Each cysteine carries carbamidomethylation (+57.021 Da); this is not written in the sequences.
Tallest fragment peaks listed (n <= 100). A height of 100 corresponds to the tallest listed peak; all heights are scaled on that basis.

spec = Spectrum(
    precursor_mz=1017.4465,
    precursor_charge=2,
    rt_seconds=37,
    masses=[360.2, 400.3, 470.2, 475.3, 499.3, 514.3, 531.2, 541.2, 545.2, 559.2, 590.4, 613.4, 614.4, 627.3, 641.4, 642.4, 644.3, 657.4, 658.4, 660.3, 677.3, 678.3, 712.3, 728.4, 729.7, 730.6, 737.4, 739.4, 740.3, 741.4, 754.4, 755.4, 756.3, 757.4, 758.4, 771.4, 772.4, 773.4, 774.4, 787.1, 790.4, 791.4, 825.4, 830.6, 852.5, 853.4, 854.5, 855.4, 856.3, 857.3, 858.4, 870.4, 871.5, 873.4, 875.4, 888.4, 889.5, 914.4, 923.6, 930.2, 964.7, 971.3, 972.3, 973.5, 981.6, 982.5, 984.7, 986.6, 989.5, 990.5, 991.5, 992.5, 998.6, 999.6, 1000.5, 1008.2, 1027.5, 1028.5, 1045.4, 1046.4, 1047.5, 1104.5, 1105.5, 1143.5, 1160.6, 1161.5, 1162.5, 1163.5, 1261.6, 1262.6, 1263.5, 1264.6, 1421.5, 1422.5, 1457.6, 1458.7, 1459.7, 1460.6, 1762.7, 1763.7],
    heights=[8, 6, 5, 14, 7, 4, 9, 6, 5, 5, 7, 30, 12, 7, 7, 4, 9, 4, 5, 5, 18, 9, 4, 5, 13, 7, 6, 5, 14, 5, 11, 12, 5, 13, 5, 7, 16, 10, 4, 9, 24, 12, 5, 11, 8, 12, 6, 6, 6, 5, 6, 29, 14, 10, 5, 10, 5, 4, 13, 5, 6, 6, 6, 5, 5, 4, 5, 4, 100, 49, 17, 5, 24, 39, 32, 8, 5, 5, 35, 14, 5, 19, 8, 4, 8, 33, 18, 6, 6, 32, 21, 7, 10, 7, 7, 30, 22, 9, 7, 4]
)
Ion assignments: 400.3 is y_3+ +KPR, 499.3 is y_4+ +V, 613.4 is y_5+ +N, 728.4 is y_6+ +D, 888.4 is y_7+ +C, 989.5 is y_8+ +T, 1160.6 is y_10+ +GN, 1261.6 is y_11+ +T, 1457.6 is y_13+ +PV, 729.7 is y_13++, 1045.4 is b_10+, 1421.5 is b_13+ +TCD, 1762.7 is b_16+ +NVK, 870.4 is y_7-H2O+, 1143.5 is y_10-NH3+, 559.2 is b_5-H2O+, 657.4 is b_6-NH3+, 755.4 is b_7-H2O+, 1027.5 is b_10-H2O+, 1028.5 is b_10-NH3+, 614.4 is y_5+ isotope, 871.5 is y_7-H2O+ isotope, 889.5 is y_7+ isotope, 990.5 is y_8+ isotope, 1046.4 is b_10+ isotope, 1422.5 is b_13+ isotope, 1763.7 is b_16+ isotope
Ranking:
1) [Acetyl]-M[Oxidation]GESNPVTGNTCDNVKPR [0.99]
Precursor error: -7.8 ppm
Precursor neutral mass: 2032.878 Da
Order taken from the database: M1-N5, P6-V7, G9-N10, P17-R18

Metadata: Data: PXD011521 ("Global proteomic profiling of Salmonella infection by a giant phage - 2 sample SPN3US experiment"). Proteolytic enzyme: trypsin. The experiment used LTQ Orbitrap Velos as its mass spectrometer. Low-resolution MS/MS; allow 0.5 m/z on fragment masses.